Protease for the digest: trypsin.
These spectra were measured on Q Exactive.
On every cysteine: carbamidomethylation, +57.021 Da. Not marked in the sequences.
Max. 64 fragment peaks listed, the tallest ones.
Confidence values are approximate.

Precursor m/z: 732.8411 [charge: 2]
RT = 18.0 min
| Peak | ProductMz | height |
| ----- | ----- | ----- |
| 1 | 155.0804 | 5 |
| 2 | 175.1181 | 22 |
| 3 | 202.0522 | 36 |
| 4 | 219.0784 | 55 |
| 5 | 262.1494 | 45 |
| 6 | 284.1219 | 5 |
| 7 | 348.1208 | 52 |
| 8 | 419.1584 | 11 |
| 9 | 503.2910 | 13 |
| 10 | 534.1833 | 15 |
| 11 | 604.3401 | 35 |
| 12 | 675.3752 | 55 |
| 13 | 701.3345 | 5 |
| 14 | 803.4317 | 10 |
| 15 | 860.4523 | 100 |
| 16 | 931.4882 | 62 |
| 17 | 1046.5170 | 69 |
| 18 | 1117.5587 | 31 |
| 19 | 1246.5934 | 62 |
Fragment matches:
175.1181  y1
503.2910  y4
604.3401  y5
675.3752  y6
803.4317  y7
860.4523  y8
931.4882  y9
1046.5170  y10
1117.5587  y11
1246.5934  y12
219.0784  b2
348.1208  b3
419.1584  b4
534.1833  b5
155.0804  b2-CH4SO
284.1219  b3-CH4SO
Peptide matches:
- AM(ox)EADAGQATSQLR 99%
Calculated mass: 1463.6675 Da; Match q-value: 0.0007; Precursor neutral mass: 1463.668 Da; Order taken from the database: A1-M2, S11-L13